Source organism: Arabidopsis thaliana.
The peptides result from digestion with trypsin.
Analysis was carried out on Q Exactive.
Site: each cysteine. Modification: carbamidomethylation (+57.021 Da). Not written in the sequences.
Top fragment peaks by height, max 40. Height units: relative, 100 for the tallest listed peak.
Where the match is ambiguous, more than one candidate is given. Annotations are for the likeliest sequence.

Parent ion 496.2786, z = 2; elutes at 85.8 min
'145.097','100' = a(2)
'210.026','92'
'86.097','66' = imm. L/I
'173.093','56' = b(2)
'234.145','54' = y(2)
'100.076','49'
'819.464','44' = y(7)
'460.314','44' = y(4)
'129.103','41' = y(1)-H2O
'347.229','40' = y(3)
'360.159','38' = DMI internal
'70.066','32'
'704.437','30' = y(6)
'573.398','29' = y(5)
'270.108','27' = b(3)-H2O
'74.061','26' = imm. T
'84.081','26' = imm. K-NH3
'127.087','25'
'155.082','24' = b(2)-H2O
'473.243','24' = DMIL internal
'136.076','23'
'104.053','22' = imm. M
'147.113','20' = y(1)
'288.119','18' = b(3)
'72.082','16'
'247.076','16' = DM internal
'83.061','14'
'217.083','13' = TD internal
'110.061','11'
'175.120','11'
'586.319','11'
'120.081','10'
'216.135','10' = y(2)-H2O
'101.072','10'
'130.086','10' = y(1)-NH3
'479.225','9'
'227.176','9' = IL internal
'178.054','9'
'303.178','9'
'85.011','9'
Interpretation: ATDMILLSK
Estimated probability: 99%
Modifications: none; Monoisotopic mass: 990.5420 Da; Precursor mass error: +0.7 ppm; Cleavages seen: 7 of 8; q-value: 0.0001